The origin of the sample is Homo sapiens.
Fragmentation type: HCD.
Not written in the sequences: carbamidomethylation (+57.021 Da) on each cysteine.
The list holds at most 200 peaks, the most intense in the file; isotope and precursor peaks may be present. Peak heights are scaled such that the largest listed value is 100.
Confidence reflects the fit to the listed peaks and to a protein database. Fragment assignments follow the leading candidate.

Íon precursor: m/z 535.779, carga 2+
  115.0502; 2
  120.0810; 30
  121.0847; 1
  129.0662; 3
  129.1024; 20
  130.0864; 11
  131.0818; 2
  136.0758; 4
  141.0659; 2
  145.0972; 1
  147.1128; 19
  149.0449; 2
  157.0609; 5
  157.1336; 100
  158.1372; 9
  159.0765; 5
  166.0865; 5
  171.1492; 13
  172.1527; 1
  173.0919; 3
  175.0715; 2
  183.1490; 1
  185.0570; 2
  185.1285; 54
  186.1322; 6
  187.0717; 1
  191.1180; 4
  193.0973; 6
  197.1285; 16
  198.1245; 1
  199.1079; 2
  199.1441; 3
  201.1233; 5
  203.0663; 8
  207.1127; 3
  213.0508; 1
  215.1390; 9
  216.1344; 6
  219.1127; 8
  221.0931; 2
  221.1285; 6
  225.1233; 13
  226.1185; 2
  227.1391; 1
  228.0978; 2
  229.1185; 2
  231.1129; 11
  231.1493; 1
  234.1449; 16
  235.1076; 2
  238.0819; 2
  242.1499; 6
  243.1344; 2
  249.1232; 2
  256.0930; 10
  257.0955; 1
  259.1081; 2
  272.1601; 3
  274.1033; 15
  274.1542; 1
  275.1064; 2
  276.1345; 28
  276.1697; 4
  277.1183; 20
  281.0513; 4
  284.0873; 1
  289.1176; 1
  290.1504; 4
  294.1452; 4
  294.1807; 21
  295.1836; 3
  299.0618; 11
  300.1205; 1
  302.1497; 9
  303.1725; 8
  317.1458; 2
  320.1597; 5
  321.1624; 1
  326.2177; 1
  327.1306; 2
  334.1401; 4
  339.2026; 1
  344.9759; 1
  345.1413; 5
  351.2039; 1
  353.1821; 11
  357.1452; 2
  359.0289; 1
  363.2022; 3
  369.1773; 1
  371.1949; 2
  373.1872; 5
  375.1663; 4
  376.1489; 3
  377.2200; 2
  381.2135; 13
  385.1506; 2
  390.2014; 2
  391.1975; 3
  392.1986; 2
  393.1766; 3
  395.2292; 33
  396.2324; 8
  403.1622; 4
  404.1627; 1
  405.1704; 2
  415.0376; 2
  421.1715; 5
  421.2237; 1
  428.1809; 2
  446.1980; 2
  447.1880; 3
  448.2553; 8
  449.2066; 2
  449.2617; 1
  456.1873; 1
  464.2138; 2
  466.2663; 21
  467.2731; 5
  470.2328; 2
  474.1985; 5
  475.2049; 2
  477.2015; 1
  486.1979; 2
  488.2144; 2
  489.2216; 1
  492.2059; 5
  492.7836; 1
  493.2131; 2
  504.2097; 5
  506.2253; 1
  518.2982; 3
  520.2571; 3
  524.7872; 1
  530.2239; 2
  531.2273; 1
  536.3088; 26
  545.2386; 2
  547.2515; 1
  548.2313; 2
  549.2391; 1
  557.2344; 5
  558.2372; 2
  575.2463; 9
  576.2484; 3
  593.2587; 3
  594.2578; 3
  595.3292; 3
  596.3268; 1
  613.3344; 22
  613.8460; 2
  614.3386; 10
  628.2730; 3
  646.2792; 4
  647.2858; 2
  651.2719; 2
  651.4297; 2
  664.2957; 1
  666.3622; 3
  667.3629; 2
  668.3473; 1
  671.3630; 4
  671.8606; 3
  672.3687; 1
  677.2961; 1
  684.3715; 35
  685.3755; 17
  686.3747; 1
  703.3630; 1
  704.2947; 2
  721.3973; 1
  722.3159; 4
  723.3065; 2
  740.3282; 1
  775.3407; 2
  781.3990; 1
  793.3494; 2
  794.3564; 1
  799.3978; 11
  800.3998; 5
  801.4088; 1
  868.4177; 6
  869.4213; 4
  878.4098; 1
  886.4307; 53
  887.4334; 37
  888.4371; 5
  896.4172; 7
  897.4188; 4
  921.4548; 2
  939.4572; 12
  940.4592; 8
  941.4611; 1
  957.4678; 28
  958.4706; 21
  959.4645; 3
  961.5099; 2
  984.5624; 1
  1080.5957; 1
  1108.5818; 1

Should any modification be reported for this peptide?
Negative.

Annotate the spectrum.
y1 +K 147.1128, y2 +F 294.1807, y3 +T 395.2292, y4 +A 466.2663, y5 +F 613.3344, y6 +A 684.3715, y7 +D 799.3978, y8 +S 886.4307, y9 +A 957.4678, b2 +IA 185.1285, b3 +S 272.1601, y1-H2O 129.1024, y1-NH3 130.0864, y2-H2O 276.1697, y3-H2O 377.2200, y4-H2O 448.2553, y5-H2O 595.3292, y6-H2O 666.3622, y7-H2O 2+ 391.1975, y8-H2O 868.4177, y9-H2O 939.4572, y9-H2O 2+ 470.2328, b4-H2O 369.1773, a2 157.1336, int AS-CO 131.0818, int AS-H2O 141.0659, int AT-CO 145.0972, int AS 159.0765, int AT 173.0919, int SD-CO 175.0715, int SD-H2O 185.0570, int DA 187.0717, int AF-CO 191.1180, int SD 203.0663, int AF 219.1127, int TF-CO 221.1285, int TF-H2O 231.1129, int TF 249.1232, int ASD-H2O 256.0930, int ASD 274.1033, int AFA 290.1504, int FAT-H2O 302.1497, int FAT 320.1597, int DAF 334.1401, int ASDA 345.1413, int SDAF 421.1715, imm(F) 120.0810, imm(F) 13C 121.0847, a2 13C 158.1372, b2 13C 186.1322, int ASD-H2O 13C 257.0955, int ASD 13C 275.1064, y2 13C 295.1836, int FAT 13C 321.1624, y3 13C 396.2324, y4-H2O 13C 449.2617, y4 13C 467.2731, y5-H2O 13C 596.3268, y5 13C 614.3386, y6-H2O 13C 667.3629, y6 13C 685.3755, y6 13C2 686.3747, y7 13C 800.3998, y7 13C2 801.4088, y8-H2O 13C 869.4213, y8 13C 887.4334, y8 13C2 888.4371, y9-H2O 13C 940.4592, y9-H2O 13C2 941.4611, y9 13C 958.4706

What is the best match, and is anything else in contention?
{"IASDAFATFK": 0.99}

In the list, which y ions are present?
y1, y2, y3, y4, y5, y6, y7, y8 and y9.

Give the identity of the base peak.
The identity of the m/z 157.1336 peak is a2: the first 2 residues (IA), charge 1+, minus CO.